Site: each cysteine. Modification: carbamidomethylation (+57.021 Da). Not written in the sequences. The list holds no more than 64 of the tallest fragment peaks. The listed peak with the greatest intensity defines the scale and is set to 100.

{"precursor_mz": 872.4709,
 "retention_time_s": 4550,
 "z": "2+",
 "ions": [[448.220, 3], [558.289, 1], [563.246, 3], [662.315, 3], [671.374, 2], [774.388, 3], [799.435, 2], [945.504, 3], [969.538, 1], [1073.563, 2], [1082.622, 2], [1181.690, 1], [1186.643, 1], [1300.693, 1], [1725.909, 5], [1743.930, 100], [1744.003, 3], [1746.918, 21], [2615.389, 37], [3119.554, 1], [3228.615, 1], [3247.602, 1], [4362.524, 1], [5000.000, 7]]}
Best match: KDSINLQGLIVDWDK - 0.90
Intensity explained: 61%; Bond coverage: 8 of 14; Precursor neutral mass: 1742.927 Da; Residues whose order the peaks leave open: K1-I4, G8-L9, W13-K15
Fragment ions: 448.220: y3, 558.289: b5, 563.246: y4, 662.315: y5, 671.374: b6, 799.435: b7, 945.504: y8, 969.538: b9, 1073.563: y9, 1082.622: b10, 1181.690: b11, 1186.643: y10, 1300.693: y11, 1743.930: precursor

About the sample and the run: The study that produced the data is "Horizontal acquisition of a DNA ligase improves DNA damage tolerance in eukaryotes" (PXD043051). Source organism: Adineta vaga. Sample details: material: whole animal soluble protein extract. Digestion: trypsin. Instrument for these spectra: timsTOF Pro.